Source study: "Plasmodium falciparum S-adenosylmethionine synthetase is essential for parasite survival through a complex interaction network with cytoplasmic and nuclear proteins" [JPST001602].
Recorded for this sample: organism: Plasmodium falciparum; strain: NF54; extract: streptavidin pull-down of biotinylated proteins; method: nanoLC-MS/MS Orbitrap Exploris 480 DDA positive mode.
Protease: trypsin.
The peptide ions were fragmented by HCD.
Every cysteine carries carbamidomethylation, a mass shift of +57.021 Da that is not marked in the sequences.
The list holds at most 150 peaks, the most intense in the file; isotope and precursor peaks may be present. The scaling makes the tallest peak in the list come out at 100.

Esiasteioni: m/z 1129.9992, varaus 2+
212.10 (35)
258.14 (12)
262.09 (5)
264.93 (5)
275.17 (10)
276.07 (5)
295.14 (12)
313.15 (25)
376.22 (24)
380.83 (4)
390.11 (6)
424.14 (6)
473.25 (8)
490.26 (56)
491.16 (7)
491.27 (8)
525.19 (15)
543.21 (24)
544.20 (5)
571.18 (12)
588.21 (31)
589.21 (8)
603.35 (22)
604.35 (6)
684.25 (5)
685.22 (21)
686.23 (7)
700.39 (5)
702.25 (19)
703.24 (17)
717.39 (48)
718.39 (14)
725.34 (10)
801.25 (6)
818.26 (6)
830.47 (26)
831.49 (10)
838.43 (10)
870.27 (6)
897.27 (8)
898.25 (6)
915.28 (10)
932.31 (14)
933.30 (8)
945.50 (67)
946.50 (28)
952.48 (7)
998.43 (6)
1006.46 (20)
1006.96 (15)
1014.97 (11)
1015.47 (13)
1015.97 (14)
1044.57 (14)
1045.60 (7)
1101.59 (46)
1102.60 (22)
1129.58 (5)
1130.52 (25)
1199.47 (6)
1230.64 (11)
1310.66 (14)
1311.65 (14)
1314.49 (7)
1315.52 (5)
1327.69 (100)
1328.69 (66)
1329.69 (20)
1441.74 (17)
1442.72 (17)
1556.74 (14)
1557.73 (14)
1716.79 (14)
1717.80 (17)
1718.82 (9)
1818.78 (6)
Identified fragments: 212.10 (internal PN) | 258.14 (y(2)-NH3) | 262.09 (internal TC) | 275.17 (y(2)) | 276.07 (internal CD) | 295.14 (internal PNT-H2O) | 313.15 (internal PNT) | 376.22 (y(3)) | 390.11 (internal CDN) | 424.14 (b(4)-H2O) | 490.26 (y(4)) | 491.16 (internal NTCD) | 491.27 (y(4) iso1) | 525.19 (b(5)-H2O) | 543.21 (b(5)) | 588.21 (internal PNTCD) | 589.21 (internal PNTCD iso1) | 603.35 (y(5)) | 604.35 (y(5) iso1) | 685.22 (b(6)-H2O) | 686.23 (b(6)-H2O iso1) | 702.25 (internal PNTCDN) | 717.39 (y(6)) | 718.39 (y(6) iso1) | 818.26 (b(7)) | 830.47 (y(7)) | 831.49 (y(7) iso1) | 915.28 (b(8)-NH3) | 932.31 (b(8)) | 933.30 (b(8) iso1) | 945.50 (y(8)) | 946.50 (y(8) iso1) | 1006.46 (y(18)-NH3++) | 1006.96 (y(18)-NH3++ iso1) | 1014.97 (y(18)++) | 1015.47 (y(18)++ iso1) | 1015.97 (y(18)++ iso2) | 1044.57 (y(9)) | 1101.59 (y(10)) | 1102.60 (y(10) iso1) | 1230.64 (y(11)) | 1310.66 (y(12)-NH3) | 1314.49 (b(12)) | 1327.69 (y(12)) | 1328.69 (y(12) iso1) | 1329.69 (y(12) iso2) | 1441.74 (y(13)) | 1716.79 (y(15)) | 1717.80 (y(15) iso1)
Top hit: DDPNTCDNPEGVDININTQK (confidence 0.99)
Formula: C90H143N27O39S
Monoisotopic mass: 2257.9757 Da
Intensity explained: 81%
Cleavages seen: 14 of 19